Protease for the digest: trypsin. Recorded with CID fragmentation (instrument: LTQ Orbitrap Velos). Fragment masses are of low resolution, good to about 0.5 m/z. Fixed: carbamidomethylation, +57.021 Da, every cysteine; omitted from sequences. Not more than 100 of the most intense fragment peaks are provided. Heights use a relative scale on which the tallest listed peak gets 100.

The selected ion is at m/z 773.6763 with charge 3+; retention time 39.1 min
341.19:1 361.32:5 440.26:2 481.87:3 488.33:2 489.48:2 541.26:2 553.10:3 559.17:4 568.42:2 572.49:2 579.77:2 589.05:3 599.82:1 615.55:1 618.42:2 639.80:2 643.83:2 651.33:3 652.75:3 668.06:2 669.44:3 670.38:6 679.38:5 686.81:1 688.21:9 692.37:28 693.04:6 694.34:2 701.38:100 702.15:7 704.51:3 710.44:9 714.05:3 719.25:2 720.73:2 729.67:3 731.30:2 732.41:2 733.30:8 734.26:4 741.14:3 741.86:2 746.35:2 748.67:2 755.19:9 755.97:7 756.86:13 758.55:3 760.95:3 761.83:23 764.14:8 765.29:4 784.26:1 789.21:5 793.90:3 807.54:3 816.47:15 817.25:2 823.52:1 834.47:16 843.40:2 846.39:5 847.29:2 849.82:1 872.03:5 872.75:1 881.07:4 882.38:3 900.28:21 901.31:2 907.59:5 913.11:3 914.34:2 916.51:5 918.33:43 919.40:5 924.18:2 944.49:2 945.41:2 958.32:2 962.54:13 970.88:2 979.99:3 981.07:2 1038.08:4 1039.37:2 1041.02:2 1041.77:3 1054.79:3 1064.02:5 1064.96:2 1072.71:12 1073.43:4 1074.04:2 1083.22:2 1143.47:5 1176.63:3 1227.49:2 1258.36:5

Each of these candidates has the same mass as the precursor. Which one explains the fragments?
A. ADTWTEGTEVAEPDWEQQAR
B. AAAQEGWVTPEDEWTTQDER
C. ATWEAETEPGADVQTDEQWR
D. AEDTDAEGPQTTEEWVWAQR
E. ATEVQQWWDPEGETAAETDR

Pick C, ATWEAETEPGADVQTDEQWR. Looking at matched b and y ions, we get 7 for A, 3 for B, 24 for C, 3 for D and 2 for E.

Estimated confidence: almost certain, 99%
Identified fragments: 361.32 (y2), 618.42 (y4), 733.30 (y5), 834.47 (y6), 962.54 (y7), 1176.63 (y9), 652.75 (y11++), 701.38 (y12++), 816.47 (y14++), 881.07 (y15++), 488.33 (b4), 559.17 (b5), 688.21 (b6), 789.21 (b7), 918.33 (b8), 1143.47 (b11), 1258.36 (b12), 692.37 (y12-H2O++), 756.86 (y13-H2O++), 900.28 (b8-H2O), 1072.71 (b19++ or b10), 734.26 (y5 iso1), 901.31 (b8-H2O iso1), 919.40 (b8 iso1)